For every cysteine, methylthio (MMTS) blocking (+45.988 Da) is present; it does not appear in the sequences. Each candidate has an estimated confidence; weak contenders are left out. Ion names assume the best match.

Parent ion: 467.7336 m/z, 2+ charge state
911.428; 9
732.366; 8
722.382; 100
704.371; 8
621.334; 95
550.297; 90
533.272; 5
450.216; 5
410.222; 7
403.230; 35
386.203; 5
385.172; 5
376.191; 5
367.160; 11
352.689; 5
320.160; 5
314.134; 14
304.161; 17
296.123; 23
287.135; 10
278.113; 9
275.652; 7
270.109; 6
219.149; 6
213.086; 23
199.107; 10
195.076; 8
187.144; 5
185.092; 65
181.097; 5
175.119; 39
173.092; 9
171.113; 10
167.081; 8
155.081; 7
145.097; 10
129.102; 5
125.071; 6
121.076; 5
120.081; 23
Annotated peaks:
175.119,y1
304.161,y2
403.230,y3
550.297,y4
275.652,y4++
621.334,y5
722.382,y6
410.222,y7++
213.086,b2
314.134,b3
385.172,b4
287.135,y2-NH3
386.203,y3-NH3
533.272,y4-NH3
704.371,y6-H2O
352.689,y6-H2O++
195.076,b2-H2O
296.123,b3-H2O
367.160,b4-H2O
185.092,a2
145.097,TA-CO internal
155.081,TA-H2O internal
171.113,PT-CO internal
173.092,TA internal
181.097,PT-H2O internal
199.107,PT internal
320.160,TAF internal
120.081,immonium F
Sequence: DPTAFVER (99%)
Chemical formula: C41H63N11O14
Calculated mass: 933.4556 Da
Backbone bonds with an ion: 7 of 7
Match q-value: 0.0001
Species: Marchantia polymorpha
Precursor neutral mass: 933.453 Da

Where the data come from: The sample originates from Marchantia polymorpha. Proteins were proteolysed with trypsin. Mass spectrometer: Orbitrap Exploris 480. Fragmentation method: HCD.